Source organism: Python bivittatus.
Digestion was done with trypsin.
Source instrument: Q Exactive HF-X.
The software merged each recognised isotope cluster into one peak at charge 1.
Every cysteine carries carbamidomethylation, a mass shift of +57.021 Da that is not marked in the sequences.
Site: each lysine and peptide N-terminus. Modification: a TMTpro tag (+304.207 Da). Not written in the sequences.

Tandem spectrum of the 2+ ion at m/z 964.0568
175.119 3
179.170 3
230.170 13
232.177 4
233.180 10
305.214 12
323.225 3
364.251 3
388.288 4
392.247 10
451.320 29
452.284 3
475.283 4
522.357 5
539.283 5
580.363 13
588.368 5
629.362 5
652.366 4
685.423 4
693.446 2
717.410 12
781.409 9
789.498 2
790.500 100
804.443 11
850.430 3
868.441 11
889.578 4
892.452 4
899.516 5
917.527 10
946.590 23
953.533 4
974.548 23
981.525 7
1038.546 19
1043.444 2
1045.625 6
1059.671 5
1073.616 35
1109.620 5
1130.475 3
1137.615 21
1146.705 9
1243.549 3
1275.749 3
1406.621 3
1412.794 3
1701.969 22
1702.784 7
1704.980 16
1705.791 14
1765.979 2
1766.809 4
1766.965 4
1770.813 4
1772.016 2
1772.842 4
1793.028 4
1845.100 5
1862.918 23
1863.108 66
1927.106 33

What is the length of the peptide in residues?
Length: 12 residues.

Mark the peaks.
{"y4": 790.500, "b8-CH4SO": 1073.616, "precursor": 1927.106, "y1": 451.320, "y6": 946.590, "b7-CH4SO": 974.548, "b8": 1137.615, "b7": 1038.546, "y2": 580.363, "b4-CH4SO": 717.410, "intact tag": 305.214, "b5-CH4SO": 804.443, "b5": 868.441, "b6-CH4SO": 917.527, "b1": 392.247, "b4": 781.409, "y8": 1146.705, "b6": 981.525, "y7": 1059.671, "a8": 1109.620, "b3-CH4SO": 588.368, "b2": 539.283, "b2-CH4SO": 475.283, "b3": 652.366, "a6": 953.533, "y9": 1275.749, "a1": 364.251, "b11-CH4SO": 1412.794, "b5-H2O": 850.430, "y3": 693.446}

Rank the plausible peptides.
SM[Oxidation]LESIGVPLEK, probability 99%

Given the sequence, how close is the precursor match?
With a calculated m/z of 964.0569, the error comes to -0.1 ppm.

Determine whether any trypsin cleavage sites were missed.
The peptide contains none.

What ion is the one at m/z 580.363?
m/z 580.363 is y2: the last 2 residues (EK), charge 1+.

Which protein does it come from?
Tyrosine--tRNA ligase (YARS, A0A9F2WKI5), residues 103 to 114.